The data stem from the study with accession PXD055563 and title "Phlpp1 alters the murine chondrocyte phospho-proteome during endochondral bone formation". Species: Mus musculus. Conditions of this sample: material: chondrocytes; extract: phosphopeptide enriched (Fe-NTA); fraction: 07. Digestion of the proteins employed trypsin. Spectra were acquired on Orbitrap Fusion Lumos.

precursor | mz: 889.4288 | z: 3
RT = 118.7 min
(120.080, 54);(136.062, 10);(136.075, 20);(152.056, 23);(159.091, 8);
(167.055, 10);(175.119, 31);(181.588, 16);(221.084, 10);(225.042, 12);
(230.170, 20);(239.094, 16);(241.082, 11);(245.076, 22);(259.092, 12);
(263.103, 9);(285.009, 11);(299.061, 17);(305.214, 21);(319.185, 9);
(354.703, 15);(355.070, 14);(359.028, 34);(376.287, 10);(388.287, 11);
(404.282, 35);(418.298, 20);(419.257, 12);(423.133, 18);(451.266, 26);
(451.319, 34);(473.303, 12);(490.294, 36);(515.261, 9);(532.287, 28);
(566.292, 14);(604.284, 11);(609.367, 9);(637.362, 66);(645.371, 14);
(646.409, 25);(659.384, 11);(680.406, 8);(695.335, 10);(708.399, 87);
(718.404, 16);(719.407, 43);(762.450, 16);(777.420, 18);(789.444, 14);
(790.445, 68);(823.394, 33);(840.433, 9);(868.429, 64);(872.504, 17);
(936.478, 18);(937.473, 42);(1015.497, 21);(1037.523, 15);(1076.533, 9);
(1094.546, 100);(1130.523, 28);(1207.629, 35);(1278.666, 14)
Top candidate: [TMTpro]-NAFAC[Carbamidomethyl]FDEEAIGTIQEDYLR (high, 99%)
Modified residues: a TMTpro tag on the N-terminus and carbamidomethylation on C5; Formula: C111[13C]7H177N27[15N]2O39S; Theoretical neutral mass: 2665.2655 Da; Precursor error: -0.3 ppm; Matched intensity: 54%; Precursor neutral mass: 2665.265 Da; Order taken from the database: Y18-L19
Identified fragments: 120.080 (immonium F); 136.075 (immonium Y); 175.119 (y1); 241.082 (EE-H2O internal); 245.076 (DE internal); 259.092 (EE internal); 263.103 (FD internal); 305.214 (whole tag); 419.257 (b1); 423.133 (C[Carbamidomethyl]FD internal); 451.266 (y3); 490.294 (b2); 566.292 (y4); 609.367 (a3); 637.362 (b3); 680.406 (a4); 695.335 (y5); 708.399 (b4); 823.394 (y6); 840.433 (a5); 868.429 (b5); 936.478 (y7); 1015.497 (b6); 1037.523 (y8); 1076.533 (y9-H2O); 1094.546 (y9); 1130.523 (b7); 1207.629 (y10); 1278.666 (y11)